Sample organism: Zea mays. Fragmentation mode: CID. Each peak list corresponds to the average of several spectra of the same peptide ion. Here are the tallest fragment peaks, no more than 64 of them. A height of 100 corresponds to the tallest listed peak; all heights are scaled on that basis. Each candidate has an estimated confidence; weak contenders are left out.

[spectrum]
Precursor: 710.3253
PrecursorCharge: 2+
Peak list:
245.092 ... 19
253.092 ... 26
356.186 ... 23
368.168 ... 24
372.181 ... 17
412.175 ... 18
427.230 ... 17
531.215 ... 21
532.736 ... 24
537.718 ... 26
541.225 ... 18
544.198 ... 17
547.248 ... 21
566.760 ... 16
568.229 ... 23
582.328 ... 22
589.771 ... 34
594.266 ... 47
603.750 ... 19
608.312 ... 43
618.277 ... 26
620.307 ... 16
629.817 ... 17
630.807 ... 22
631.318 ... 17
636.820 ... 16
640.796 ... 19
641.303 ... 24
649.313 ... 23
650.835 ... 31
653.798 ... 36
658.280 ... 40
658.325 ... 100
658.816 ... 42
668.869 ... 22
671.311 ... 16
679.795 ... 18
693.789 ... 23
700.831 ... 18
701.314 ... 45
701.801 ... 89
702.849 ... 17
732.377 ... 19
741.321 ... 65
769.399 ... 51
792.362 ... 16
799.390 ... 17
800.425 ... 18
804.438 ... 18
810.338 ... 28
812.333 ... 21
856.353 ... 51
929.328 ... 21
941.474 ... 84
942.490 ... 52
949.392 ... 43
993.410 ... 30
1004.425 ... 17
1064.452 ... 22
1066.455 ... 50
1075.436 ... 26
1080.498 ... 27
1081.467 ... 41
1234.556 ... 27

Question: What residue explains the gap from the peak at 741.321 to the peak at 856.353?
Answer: The gap is 115.032, which matches aspartate (D), residue mass 115.027.

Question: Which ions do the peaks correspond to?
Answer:
356.19 → b4
427.23 → b5
532.74 → y9^2+
547.25 → b6-NH3
594.27 → y5
701.31 → parent-H2O^2+
701.80 → parent-NH3^2+
741.32 → y6
856.35 → y7
993.41 → y8
1064.45 → y9
1234.56 → y11

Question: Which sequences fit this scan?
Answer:
1) NAGIAHDFTGTC(cam)R | 99%

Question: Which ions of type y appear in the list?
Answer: y5, y6, y7, y8, y9 and y11.

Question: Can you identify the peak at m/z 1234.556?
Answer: m/z 1234.556 is labelled y11, which refers to the last 11 residues (GIAHDFTGTCR), charge 1+.